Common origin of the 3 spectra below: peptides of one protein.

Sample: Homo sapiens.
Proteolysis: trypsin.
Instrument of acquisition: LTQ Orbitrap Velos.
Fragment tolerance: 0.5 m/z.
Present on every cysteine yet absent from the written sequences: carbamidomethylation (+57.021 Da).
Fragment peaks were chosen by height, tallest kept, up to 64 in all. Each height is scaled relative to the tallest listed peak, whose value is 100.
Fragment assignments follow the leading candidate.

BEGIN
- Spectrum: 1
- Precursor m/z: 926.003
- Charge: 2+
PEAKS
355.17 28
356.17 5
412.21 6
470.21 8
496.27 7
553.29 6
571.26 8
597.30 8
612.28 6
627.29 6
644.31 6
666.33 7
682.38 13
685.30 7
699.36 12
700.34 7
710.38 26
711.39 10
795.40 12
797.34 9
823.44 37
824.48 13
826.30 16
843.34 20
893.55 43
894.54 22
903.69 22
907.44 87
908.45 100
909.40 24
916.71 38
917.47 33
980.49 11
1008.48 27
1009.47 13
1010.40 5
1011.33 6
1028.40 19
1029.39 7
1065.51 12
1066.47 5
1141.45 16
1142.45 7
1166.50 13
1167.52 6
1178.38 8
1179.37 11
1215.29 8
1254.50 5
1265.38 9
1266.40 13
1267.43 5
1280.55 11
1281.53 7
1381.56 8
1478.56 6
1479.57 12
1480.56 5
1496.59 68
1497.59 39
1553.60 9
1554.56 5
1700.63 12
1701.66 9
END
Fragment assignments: {"y(3)+": 355.17, "y(4)+": 470.21, "y(5)+": 571.26, "y(6)+": 685.30, "y(8)+": 843.34, "y(10)+": 1028.40, "y(11)+": 1141.45, "y(12)+": 1254.50, "b(4)+": 496.27, "b(5)+": 597.30, "b(6)+": 710.38, "b(7)+": 823.44, "b(9)+": 1008.48, "b(10)+": 1065.51, "b(11)+": 1166.50, "b(12)+": 1280.55, "b(13)+": 1381.56, "b(14)+": 1496.59, "b(15)+": 1553.60, "y(5)-H2O+": 553.29, "y(8)-NH3+": 826.30, "y(10)-NH3+": 1011.33, "b(14)-H2O+": 1478.56, "b(14)-NH3+": 1479.57, "a(6)+": 682.38, "a(9)+": 980.49, "a(7)+ or y(15)++": 795.40, "parent-H2O++": 916.71, "y(3)+ M+1": 356.17, "b(6)+ M+1": 711.39, "b(7)+ M+1": 824.48, "b(9)+ M+1": 1009.47, "y(10)+ M+1": 1029.39, "b(10)+ M+1": 1066.47, "y(11)+ M+1": 1142.45, "b(11)+ M+1": 1167.52, "b(12)+ M+1": 1281.53, "b(14)-NH3+ M+1": 1480.56, "b(14)+ M+1": 1497.59, "b(15)+ M+1": 1554.56}
What it could be:
#1 R(+6)VYATILNAGTNTDGFK(+4) (confidence 99%)

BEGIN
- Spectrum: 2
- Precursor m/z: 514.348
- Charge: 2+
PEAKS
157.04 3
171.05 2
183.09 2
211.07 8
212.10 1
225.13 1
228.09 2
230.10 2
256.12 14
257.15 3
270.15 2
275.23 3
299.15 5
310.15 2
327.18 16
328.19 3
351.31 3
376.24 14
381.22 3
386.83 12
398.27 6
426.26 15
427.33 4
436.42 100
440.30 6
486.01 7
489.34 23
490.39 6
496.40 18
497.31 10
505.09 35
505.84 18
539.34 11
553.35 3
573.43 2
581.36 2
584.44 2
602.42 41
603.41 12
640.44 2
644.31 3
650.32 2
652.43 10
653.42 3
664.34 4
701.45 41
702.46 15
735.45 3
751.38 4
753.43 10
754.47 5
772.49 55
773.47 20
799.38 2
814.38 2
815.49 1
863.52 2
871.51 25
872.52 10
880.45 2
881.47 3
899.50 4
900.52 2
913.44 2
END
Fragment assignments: {"y(2)+": 275.23, "y(3)+": 376.24, "y(4)+": 489.34, "y(5)+": 602.42, "y(6)+": 701.45, "y(6)++": 351.31, "y(7)+": 772.49, "y(7)++": 386.83, "y(8)+": 871.51, "y(8)++": 436.42, "y(9)++": 486.01, "b(2)+": 157.04, "b(3)+": 256.12, "b(4)+": 327.18, "b(5)+": 426.26, "b(6)+": 539.34, "b(7)+": 652.43, "b(8)+": 753.43, "b(9)+": 881.47, "y(5)-H2O+": 584.44, "b(8)-H2O+": 735.45, "b(9)-H2O+": 863.52, "a(3)+": 228.09, "a(4)+": 299.15, "a(5)+": 398.27, "parent-H2O++": 505.09, "b(5)+ M+1": 427.33, "y(4)+ M+1": 490.39, "y(5)+ M+1": 603.41, "b(7)+ M+1": 653.42, "y(6)+ M+1": 702.46, "y(7)+ M+1": 773.47, "y(8)+ M+1": 872.52}
What it could be:
#1 GVVAVLLTKK (confidence 99%)

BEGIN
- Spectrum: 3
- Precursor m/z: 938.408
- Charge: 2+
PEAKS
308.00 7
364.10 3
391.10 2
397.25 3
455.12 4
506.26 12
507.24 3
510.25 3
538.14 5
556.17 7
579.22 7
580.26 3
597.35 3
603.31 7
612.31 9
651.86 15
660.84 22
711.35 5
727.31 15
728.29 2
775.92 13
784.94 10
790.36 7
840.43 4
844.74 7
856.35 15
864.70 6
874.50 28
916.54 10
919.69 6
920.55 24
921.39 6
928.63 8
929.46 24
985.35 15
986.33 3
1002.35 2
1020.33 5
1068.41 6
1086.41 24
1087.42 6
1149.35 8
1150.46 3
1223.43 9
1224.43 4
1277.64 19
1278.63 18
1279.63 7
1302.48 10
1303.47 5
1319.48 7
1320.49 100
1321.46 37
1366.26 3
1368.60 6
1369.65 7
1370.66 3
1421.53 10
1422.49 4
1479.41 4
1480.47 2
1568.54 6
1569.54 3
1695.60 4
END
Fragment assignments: {"y(3)+": 397.25, "y(4)+": 510.25, "y(6)+": 727.31, "y(7)+": 856.35, "y(8)+": 985.35, "y(9)+": 1086.41, "y(10)+": 1223.43, "y(10)++": 612.31, "y(11)+": 1320.49, "y(11)++": 660.84, "y(12)+": 1421.53, "y(12)++": 711.35, "y(13)+": 1568.54, "y(13)++": 784.94, "y(14)++": 864.70, "b(2)+": 308.00, "b(3)+": 455.12, "b(4)+": 556.17, "b(6)+": 790.36, "b(8)+": 1020.33, "b(9)+": 1149.35, "b(12)+": 1479.41, "b(14)+": 1695.60, "y(9)-H2O+": 1068.41, "y(11)-H2O+": 1302.48, "y(11)-H2O++": 651.86, "y(13)-H2O++": 775.92, "b(4)-H2O+": 538.14, "b(8)-H2O+": 1002.35, "parent-H2O++": 929.46, "y(6)+ M+1": 728.29, "y(8)+ M+1": 986.33, "y(9)+ M+1": 1087.42, "b(9)+ M+1": 1150.46, "y(10)+ M+1": 1224.43, "y(11)+ M+1": 1321.46, "y(12)+ M+1": 1422.49, "b(12)+ M+1": 1480.47, "y(13)+ M+1": 1569.54}
What it could be:
#1 FCFTPHTEEGCLSER(+6) (confidence 99%)

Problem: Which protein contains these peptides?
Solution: Fatty acid synthase (FASN, P49327).